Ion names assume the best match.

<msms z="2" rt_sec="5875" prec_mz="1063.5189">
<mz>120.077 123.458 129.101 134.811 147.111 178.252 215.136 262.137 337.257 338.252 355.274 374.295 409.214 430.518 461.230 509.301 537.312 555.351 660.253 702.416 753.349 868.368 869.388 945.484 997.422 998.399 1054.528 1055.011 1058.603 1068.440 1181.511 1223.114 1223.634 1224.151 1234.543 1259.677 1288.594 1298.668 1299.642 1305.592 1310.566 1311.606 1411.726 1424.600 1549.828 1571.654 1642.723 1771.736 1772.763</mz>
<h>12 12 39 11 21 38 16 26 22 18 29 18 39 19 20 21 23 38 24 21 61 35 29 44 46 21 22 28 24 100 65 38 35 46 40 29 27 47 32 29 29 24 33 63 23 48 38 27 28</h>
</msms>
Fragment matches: y1 = 147.11 | y2 = 262.14 | y3 = 409.21 | y6 = 753.35 | y7 = 868.37 | y8 = 997.42 | y9 = 1068.44 | y10 = 1181.51 | y11 = 1310.57 | y12 = 1424.60 | y14 = 1642.72 | y15 = 1771.74 | b3 = 355.27 | b5 = 555.35 | b6 = 702.42 | b9 = 1058.60 | y1-18 = 129.10 | b3-18 = 337.26 | precursor-18(2+) = 1054.53 | precursor-17(2+) = 1055.01
Call: KLIEAFNEIAEDSEQFDK
Conf.: very high
PTMs: none; Precursor mass error: +0.8 ppm; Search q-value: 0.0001; Precursor neutral mass: 2125.023 Da; Residues the ladder does not order: K1-I3, S13-Q15

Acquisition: Experimental condition: organism: Saccharomyces cerevisiae. Digestion of the proteins employed trypsin. Fragmentation used: HCD.